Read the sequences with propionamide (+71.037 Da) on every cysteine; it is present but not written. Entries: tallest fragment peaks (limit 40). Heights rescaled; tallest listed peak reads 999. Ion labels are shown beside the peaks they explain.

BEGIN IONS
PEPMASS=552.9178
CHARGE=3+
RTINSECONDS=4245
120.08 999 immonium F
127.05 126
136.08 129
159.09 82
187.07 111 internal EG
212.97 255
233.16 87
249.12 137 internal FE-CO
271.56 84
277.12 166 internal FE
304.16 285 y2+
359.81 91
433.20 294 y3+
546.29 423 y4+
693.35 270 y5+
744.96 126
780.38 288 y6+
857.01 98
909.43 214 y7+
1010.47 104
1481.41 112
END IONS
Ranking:
- GDEGIFEESFIEER 0.90
Mods: none | Formula: C72H105N17O28 | Organism: Bos taurus

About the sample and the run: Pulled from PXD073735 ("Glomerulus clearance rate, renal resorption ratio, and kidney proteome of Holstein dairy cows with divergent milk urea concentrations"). Organism(s): Bos taurus. Recorded for this sample: strain: German Holstein; material: kidney cortex and medulla; medium: total mixed ration, 15% crude protein. Proteins were digested with trypsin. The instrument in this experiment was Q Exactive HF.